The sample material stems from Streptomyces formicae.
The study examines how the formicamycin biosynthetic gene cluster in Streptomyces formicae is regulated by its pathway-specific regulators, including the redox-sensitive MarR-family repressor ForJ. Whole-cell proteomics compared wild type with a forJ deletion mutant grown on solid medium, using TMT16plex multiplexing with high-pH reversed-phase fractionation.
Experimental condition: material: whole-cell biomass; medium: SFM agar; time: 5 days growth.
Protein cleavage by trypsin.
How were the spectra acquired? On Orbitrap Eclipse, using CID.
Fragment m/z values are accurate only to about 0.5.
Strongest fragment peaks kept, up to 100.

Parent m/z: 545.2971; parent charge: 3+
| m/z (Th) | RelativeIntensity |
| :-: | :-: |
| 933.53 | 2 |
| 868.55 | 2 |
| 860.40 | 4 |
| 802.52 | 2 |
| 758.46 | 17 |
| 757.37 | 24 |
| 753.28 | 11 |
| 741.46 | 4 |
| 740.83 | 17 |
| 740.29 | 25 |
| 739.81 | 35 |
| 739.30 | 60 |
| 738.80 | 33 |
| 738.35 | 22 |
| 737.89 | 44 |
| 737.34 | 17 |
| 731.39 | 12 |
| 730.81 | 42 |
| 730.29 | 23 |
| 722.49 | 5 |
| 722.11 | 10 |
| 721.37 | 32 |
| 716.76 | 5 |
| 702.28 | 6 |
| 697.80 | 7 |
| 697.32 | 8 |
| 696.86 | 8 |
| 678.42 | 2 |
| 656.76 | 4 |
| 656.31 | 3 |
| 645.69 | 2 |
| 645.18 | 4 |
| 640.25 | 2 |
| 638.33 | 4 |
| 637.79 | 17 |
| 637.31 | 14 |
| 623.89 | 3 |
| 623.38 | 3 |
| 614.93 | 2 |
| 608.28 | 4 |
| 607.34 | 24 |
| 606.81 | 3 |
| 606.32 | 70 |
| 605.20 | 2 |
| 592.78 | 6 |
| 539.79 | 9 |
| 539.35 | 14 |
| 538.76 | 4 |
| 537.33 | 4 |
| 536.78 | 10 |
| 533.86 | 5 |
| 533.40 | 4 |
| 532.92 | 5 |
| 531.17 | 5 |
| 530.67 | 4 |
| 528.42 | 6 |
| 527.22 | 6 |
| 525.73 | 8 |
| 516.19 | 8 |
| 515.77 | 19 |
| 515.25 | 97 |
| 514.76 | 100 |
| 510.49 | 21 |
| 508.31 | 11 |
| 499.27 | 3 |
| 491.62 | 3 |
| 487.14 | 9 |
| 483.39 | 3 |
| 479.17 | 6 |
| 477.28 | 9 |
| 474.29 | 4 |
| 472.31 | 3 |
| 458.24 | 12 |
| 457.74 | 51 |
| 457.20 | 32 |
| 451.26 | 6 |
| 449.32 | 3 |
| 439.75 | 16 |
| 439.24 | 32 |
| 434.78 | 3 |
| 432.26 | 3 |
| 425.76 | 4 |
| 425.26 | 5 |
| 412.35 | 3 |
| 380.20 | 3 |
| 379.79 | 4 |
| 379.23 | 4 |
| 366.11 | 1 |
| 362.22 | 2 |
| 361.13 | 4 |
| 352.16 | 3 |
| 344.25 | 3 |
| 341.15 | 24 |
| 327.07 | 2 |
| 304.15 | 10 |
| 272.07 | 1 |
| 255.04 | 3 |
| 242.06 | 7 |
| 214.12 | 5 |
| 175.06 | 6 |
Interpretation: (tmtpro)-TAEDRPWIWR (confidence 99%)
Modifications: a TMTpro tag on the N-terminus
Elemental formula: C69[13C]7H113N19[15N]2O19
Calculated monoisotopic mass: 1632.8697 Da
Bond coverage: 7 of 9
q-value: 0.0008
Measured neutral mass: 1632.869 Da
Peaks accounted for:
- y7(2+), 514.76
- b3, 606.32
- y6(2+), 457.74
- b9(2+), 730.81
- b5(2+), 439.24
- b4, 721.37
- y5, 757.37
- b8(2+), 637.79
- p-H2O(3+), 539.35
- b2, 477.28
- y1, 175.06
- y5(2+), 379.23
- y3, 474.29
- a2, 449.32